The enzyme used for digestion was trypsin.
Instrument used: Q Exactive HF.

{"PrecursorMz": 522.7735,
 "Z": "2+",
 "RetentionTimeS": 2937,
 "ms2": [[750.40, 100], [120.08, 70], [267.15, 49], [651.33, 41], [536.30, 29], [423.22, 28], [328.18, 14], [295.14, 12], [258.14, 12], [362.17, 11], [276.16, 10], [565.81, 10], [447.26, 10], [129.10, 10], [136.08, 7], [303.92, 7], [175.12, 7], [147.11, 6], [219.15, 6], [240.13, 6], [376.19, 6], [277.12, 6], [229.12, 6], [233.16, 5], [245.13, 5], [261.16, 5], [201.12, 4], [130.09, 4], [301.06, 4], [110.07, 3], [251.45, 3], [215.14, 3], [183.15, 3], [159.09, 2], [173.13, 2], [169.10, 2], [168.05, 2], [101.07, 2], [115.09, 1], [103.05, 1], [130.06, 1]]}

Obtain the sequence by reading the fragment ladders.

For the precursor at m/z 522.7735 in charge state 2+, the neutral mass is 1043.532 Da.

y ladder as read from the C-terminus, with water plus a proton (19.018) as the base:
y1 147.11: +128.09 = K
y2 276.16: +129.05 = E
y3 423.22: +147.06 = F
y4 536.30: +113.08 = L/I
y5 651.33: +115.03 = D
y6 750.40: +99.07 = V
What is left from the last y ion to MH+: 294.14 = perhaps F + F

Combined: {294.14}VDLFEK. These steps give only the mass of each gap. L is written for L/I.

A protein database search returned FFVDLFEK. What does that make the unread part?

Gap 294.14 -> FF (294.137)
Peptide mass: 1043.533 Da (calculated).

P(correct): 0.99
Fragment matches:
- y6, 750.40
- imm(F), 120.08
- a2, 267.15
- y5, 651.33
- y4, 536.30
- y3, 423.22
- VDL internal, 328.18
- b2, 295.14
- y2-H2O, 258.14
- FVD internal, 362.17
- y2, 276.16
- y1-H2O, 129.10
- y1, 147.11
- DLF internal, 376.19
- FE internal, 277.12
- DL internal, 229.12
- LF-CO internal, 233.16
- LF internal, 261.16
- DL-CO internal, 201.12
- y1-NH3, 130.09